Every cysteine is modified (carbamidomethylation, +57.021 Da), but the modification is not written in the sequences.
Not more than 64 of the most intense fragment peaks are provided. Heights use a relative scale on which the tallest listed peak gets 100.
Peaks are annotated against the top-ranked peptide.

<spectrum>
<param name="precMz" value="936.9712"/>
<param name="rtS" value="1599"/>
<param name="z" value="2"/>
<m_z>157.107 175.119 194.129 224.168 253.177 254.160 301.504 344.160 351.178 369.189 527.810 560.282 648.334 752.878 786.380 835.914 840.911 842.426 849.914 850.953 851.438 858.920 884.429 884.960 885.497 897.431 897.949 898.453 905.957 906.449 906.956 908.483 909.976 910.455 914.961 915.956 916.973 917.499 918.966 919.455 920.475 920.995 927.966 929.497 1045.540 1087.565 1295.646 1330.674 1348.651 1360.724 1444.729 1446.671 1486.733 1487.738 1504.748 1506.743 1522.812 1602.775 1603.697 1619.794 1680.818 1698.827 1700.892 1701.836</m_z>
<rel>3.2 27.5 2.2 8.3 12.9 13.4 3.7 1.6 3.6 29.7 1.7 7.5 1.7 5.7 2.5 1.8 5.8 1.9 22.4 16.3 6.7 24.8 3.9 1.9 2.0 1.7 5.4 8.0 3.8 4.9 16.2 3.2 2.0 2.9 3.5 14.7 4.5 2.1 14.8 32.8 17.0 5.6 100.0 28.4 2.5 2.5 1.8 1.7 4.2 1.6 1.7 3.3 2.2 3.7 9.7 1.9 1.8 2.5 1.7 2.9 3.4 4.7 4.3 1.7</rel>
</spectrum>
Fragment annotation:
y1	175.119
y5	560.282
y7	786.380
y14	1504.748
y14++	752.878
y15	1619.794
y16++	858.920
b2	254.160
b3	369.189
b10	1087.565
b16	1698.827
b16++	849.914
y1-H2O	157.107
y14-H2O	1486.733
y14-NH3	1487.738
y15-NH3	1602.775
b3-H2O	351.178
b12-H2O	1295.646
b12-H2O++	648.334
b16-H2O	1680.818
b16-H2O++	840.911
parent-H2O++	927.966
Proposed sequence: RPDGSVATFRPEANAER [0.90]
Modifications: none; Chemical formula: C78H125N27O27; Monoisotopic mass: 1871.9238 Da; Bond coverage: 6 of 16; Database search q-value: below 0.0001; Order taken from the database: G4-R10, P11-E12, A13-E16

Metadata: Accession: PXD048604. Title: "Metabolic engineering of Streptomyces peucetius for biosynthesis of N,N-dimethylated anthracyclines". The analysed material came from Streptomyces peucetius subsp. caesius. Protein cleavage by trypsin. Mass spectrometer Q Exactive HF, fragmentation HCD.